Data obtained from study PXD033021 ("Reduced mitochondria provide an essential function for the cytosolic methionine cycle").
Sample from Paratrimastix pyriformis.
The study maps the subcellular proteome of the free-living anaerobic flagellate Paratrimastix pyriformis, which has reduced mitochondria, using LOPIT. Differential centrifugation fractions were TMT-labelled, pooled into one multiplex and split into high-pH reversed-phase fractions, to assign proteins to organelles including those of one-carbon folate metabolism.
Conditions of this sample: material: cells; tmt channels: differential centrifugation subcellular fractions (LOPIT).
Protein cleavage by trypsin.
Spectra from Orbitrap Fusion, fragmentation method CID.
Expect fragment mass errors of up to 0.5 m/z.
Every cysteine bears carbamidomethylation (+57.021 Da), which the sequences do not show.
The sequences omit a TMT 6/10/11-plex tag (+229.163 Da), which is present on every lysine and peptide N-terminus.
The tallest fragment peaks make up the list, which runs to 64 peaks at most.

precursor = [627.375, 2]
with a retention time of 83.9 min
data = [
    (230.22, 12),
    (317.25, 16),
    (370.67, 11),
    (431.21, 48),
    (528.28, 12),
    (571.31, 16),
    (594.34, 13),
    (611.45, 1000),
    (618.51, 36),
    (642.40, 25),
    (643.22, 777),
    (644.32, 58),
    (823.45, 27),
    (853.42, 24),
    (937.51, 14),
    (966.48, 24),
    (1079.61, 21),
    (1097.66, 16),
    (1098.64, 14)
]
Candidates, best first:
1. SNPDPLILR - high, 99%
Modified residues: only the fixed ones | Formula: C53[13C]4H97N14[15N]O16 | Monoisotopic mass: 1252.7342 Da | Matched intensity: 95% | Bond coverage: 7 of 8 | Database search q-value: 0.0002 | Species: Paratrimastix pyriformis | Observed mass: 1252.735 Da
Peak assignments:
y5	611.45
y7	823.45
b1	317.25
b2	431.21
b3	528.28
b4	643.22
b6	853.42
b7	966.48
b8	1079.61
y5-NH3	594.34
p-H2O++	618.51
b4 iso1	644.32